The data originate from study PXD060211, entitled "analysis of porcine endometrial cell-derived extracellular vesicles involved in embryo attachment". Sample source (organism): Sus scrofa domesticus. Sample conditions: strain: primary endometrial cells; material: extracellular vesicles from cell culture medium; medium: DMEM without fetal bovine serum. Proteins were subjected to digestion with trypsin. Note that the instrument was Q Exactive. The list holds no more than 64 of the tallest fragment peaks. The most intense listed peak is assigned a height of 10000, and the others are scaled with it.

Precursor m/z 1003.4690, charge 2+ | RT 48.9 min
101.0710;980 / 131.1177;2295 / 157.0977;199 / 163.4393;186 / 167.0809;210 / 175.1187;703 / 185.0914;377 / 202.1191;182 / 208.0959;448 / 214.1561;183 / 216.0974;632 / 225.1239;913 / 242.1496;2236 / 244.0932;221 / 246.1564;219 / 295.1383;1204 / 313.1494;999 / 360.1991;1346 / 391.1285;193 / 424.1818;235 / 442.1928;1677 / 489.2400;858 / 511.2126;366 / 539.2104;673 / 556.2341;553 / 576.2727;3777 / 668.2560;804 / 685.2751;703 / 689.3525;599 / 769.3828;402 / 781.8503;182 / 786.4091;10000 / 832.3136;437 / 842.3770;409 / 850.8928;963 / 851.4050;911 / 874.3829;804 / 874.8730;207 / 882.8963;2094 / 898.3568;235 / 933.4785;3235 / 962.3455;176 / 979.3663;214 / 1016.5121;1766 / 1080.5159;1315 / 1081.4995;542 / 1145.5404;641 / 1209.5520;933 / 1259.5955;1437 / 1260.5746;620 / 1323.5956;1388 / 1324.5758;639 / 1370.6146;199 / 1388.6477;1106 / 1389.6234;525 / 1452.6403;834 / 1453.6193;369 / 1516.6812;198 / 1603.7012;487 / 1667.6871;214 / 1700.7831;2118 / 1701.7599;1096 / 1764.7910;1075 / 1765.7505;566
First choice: LQPSQENEM[Oxidation]FPISENAR (99%)
PTMs: oxidation on M9
Monoisotopic mass: 2004.9211 Da
Mass error: +1.2 ppm
Bonds covered: 13 of 16
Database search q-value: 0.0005
Ion assignments: 101.07 (immonium Q), 157.10 (int. PS-CO), 167.08 (int. PS-H2O), 175.12 (y1), 185.09 (int. PS), 214.16 (a2), 216.10 (int. SQ), 225.12 (b2-NH3), 242.15 (b2), 244.09 (int. EN), 246.16 (y2), 295.14 (int. QPS-H2O), 313.15 (int. QPS), 360.20 (y3), 391.13 (int. NEM[Oxidation]), 442.19 (int. PSQE), 489.24 (y4), 556.23 (int. PSQEN), 576.27 (y5), 685.28 (int. PSQENE), 689.35 (y6), 769.38 (y7-NH3), 781.85 (y13-H2O++), 786.41 (y7), 850.89 (y15-CH4SO++), 874.38 (y15-NH3++), 882.90 (y15++), 933.48 (y8), 1016.51 (y9-CH4SO), 1080.52 (y9), 1209.55 (y10), 1259.60 (y11-CH4SO), 1323.60 (y11), 1388.65 (y12-CH4SO), 1452.64 (y12), 1700.78 (y15-CH4SO), 1764.79 (y15)